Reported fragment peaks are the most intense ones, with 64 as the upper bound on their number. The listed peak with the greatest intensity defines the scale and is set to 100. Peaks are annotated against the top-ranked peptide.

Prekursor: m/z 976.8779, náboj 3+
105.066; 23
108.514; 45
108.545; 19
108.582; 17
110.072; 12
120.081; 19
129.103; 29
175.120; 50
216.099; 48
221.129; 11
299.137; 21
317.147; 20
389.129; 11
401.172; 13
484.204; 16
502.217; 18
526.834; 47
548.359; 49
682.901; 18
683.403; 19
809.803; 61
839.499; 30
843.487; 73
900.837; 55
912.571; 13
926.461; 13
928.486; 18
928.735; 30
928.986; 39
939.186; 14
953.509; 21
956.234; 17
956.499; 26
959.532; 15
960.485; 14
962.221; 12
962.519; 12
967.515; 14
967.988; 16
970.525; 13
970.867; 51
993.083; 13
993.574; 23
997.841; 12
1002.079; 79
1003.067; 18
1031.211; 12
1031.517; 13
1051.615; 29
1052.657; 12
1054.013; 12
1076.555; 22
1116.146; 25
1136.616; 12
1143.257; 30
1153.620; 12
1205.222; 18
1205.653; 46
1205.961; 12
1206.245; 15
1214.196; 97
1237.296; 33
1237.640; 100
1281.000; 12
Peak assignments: 175.120 = y1; 1052.657 = y9; 526.834 = y9 2+; 839.499 = y15 2+; 1002.079 = y18 2+; 1051.615 = y19 2+; 1116.146 = y20 2+; 1214.196 = y22 2+; 900.837 = y25 3+; 401.172 = b4; 502.217 = b5; 926.461 = b9; 993.083 = y18-H2O 2+; 993.574 = y18-NH3 2+; 484.204 = b5-H2O; 970.867 = precursor-H2O 3+
Best hit: LDGDTPVEVPLDTVRPGDLLLVRPGER
Assignment confidence: probable
Mods: none | Formula: C128H214N36O42 | Calculated mass: 2927.5716 Da | Precursor error: +13.7 ppm | Matched intensity: 33% | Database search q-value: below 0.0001 | Species: Nitratidesulfovibrio vulgaris

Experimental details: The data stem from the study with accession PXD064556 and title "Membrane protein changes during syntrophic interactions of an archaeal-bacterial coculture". The study's record names Nitratidesulfovibrio vulgaris str. Hildenborough and Methanococcus maripaludis S2. Recorded for this sample: material: whole cells; medium: CCMA medium, anaerobic, 37 °C; time: stationary phase. Proteolysis: trypsin. Mass spectrometer Orbitrap Exploris 480, fragmentation HCD.